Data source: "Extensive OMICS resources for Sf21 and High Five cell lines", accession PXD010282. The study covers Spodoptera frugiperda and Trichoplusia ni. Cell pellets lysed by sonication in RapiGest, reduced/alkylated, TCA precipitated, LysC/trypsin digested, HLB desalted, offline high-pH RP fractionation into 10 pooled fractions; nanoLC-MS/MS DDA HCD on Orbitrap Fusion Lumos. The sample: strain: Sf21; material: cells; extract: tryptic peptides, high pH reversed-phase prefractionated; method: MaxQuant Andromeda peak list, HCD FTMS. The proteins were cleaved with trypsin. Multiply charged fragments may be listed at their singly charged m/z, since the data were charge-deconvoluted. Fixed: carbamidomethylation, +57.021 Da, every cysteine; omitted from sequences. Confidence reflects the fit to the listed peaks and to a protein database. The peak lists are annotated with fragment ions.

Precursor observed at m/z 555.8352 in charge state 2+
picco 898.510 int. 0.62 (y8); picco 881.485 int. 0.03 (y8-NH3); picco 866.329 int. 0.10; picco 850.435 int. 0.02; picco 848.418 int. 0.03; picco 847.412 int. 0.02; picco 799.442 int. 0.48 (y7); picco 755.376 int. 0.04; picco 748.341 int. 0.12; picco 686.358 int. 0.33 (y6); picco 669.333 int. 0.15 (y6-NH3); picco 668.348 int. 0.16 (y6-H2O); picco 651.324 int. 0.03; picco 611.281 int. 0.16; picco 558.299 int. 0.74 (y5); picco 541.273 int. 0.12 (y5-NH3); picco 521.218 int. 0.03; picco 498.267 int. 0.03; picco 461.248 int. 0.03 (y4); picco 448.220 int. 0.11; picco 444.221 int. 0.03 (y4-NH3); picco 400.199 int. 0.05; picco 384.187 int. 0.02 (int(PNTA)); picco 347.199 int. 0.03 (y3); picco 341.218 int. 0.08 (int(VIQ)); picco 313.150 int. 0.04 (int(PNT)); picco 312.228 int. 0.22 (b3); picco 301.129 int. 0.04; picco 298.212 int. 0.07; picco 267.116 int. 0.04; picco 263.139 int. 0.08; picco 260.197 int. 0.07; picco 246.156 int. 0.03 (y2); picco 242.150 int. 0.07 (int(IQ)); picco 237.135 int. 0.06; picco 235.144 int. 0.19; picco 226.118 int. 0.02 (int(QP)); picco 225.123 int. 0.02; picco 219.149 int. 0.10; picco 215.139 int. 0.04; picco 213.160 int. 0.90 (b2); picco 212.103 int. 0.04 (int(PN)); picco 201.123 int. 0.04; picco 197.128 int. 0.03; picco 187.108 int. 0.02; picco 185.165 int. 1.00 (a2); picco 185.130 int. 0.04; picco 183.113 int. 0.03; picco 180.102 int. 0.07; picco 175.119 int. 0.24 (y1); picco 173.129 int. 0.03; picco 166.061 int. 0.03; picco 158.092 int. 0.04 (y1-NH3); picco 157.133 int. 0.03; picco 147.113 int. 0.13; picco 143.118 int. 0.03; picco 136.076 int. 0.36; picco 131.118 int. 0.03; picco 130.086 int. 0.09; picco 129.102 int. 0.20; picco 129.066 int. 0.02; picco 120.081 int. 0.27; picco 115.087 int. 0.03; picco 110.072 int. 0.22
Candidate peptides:
#1 VIVIQPNTAR | 0.99
Modifications: none | Chemical formula: C49H87N15O14 | Precursor mass error: +0.1 ppm | Intensity explained: 63% | Cleavages seen: 8 of 9 | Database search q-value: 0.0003